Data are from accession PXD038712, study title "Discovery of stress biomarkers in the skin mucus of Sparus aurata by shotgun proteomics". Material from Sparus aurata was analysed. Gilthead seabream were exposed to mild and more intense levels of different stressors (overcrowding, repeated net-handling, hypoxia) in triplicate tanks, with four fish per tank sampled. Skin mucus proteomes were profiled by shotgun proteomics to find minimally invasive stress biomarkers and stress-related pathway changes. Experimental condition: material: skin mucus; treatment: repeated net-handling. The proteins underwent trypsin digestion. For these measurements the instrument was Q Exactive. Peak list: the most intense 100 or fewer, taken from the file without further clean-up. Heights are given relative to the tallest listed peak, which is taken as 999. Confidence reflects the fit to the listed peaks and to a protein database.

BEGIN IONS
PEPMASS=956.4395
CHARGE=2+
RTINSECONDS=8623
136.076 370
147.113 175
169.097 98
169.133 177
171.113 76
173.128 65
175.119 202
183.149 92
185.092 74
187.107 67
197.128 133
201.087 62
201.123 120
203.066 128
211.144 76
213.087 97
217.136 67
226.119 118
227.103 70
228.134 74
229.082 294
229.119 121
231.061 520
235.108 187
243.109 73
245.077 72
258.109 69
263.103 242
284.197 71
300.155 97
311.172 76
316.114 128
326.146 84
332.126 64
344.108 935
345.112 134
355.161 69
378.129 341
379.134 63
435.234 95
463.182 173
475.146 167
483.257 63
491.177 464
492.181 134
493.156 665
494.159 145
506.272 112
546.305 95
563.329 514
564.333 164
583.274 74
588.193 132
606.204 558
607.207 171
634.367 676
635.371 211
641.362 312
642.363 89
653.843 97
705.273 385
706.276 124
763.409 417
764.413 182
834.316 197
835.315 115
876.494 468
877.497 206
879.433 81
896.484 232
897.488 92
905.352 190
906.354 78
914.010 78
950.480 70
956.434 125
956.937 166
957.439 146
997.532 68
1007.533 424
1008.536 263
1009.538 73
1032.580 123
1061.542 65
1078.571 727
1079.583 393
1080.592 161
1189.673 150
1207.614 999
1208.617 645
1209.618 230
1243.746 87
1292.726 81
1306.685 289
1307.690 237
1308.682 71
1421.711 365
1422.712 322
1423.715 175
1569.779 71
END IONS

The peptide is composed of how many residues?
Number of residues: 16.

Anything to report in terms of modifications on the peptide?
Reportable modification: yes; acetylation on the N-terminus.

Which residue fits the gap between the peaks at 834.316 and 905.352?
A gap of 71.036 fits alanine (A), residue mass 71.037.

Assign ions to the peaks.
y1 147.113
y4 563.329
y5 634.367
y6 763.409
y7 876.494
y8 1007.533
y9 1078.571
y10 1207.614
y11 1306.685
y11²⁺ 653.843
y12 1421.711
b2 229.082
b3 344.108
b4 491.177
b5 606.204
b6 705.273
b7 834.316
b8 905.352
y4-NH3 546.305
y9-NH3 1061.542
b5-H2O 588.193
a2 201.087
a3 316.114
a4 463.182
internal AP 169.097
internal VE-CO 201.123
internal DD-CO 203.066
internal VE 229.119
internal DD 231.061
internal DF-CO 235.108
internal DF 263.103
internal VEA 300.155
internal EAM 332.126
internal DDF 378.129
internal DDFD 493.156
Y immonium 136.076
b3 M+1 345.112
internal DDF M+1 379.134
b4 M+1 492.181
internal DDFD M+1 494.159
y4 M+1 564.333
b5 M+1 607.207
y5 M+1 635.371
b6 M+1 706.276
y6 M+1 764.413
b7 M+1 835.315
y7 M+1 877.497
b8 M+1 906.354
y8 M+1 1008.536
y8 M+2 1009.538
y9 M+1 1079.583
y9 M+2 1080.592
y10 M+1 1208.617
y10 M+2 1209.618
y11 M+1 1307.690
y12 M+1 1422.712
y12 M+2 1423.715

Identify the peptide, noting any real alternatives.
(ac)-ADDFDVEAMLEAPYRK, probability 99%